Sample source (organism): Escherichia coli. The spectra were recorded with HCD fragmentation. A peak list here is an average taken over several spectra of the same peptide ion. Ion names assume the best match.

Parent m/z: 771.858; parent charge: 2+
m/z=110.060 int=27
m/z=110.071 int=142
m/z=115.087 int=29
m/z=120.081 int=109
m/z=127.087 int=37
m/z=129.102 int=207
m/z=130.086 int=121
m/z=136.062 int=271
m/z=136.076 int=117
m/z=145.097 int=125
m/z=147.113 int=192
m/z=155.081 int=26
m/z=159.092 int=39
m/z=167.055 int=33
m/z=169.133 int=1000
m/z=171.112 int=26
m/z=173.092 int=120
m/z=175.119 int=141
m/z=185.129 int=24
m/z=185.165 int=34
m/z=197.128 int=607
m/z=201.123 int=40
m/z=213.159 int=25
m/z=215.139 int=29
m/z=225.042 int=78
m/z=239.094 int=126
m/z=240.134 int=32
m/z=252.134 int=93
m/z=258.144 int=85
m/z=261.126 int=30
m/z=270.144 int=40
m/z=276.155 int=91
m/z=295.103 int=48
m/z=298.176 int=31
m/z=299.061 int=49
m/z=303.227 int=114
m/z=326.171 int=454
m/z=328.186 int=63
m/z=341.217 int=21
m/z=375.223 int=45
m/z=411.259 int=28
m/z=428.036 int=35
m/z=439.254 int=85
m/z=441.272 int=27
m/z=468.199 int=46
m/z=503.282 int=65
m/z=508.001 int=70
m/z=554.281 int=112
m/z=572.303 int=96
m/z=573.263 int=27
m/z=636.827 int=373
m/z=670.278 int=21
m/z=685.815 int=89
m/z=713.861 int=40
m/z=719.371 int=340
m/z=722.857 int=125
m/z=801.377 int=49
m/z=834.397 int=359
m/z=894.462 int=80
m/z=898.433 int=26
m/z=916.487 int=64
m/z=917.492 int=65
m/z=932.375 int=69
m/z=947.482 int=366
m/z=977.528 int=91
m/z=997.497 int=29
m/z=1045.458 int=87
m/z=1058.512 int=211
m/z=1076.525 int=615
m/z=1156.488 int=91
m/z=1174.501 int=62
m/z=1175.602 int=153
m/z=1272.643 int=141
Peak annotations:
120.081	immonium F
129.102	y1-H2O
130.086	y1-NH3
145.097	a2
147.113	y1
155.081	b2-H2O
169.133	internal-PV-CO
173.092	b2
197.128	internal-PV
252.134	b3-H2O
258.144	y2-H2O
270.144	b3
276.155	y2
298.176	internal-TPV
326.171	internal-PVE
375.223	y3
439.254	internal-PVEL
503.282	y4
554.281	internal-PVELD
572.303	y5-H3PO4
636.827	y11-H3PO4(2+)
670.278	y5
685.815	y11(2+)
719.371	y6-H3PO4
834.397	y7-H3PO4
932.375	y7
947.482	y8-H3PO4
1045.458	y8
1076.525	y9-H3PO4
1156.488	y9-H2O
1174.501	y9
1175.602	y10-H3PO4
1272.643	y11-H3PO4
Match: ATPVELDFS[+79.9663]QVEK, very high, 99%
Mods: phosphorylation on S9
Chemical formula: C65H104N15O26P
Theoretical neutral mass: 1541.7015 Da
From protein: Transcription termination/antitermination protein NusG (nusG, P0AFG0)
Residues: 168-180
Taxon: Escherichia coli
Order taken from the database: A1-T2, D7-F8